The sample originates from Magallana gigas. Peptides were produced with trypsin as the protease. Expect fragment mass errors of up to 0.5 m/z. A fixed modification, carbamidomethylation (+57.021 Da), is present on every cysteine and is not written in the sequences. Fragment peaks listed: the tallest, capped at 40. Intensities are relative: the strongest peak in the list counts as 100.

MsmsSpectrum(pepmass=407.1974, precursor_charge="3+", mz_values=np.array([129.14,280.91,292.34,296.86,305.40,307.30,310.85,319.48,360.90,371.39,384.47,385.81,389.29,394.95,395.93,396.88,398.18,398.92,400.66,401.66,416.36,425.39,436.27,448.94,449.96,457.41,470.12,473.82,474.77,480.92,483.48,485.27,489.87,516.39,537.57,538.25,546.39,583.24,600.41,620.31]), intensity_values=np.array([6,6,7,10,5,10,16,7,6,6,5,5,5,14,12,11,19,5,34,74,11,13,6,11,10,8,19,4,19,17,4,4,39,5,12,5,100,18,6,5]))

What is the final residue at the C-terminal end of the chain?
Lysine, symbol K.

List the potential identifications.
KIEEHFECK (prob. 99%)

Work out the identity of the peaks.
ion	m/z
y1-H2O	129.14
y4++	292.34
y2	307.30
b5++	319.48
y5++	360.90
b3	371.39
parent-H2O+++	401.66
y6-H2O++	416.36
y6++	425.39
y3	436.27
b7++	457.41
y7-H2O++	480.92
y7++	489.87
b8++ or y8-H2O++	537.57
y8++	546.39
y4	583.24

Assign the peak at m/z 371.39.
The ion observed at m/z 371.39 is b3. It represents the first 3 residues (KIE), charge 1+.

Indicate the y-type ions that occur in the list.
y2, y3, y4, y5, y6, y7 and y8.

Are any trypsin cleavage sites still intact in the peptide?
1 missed: after K1.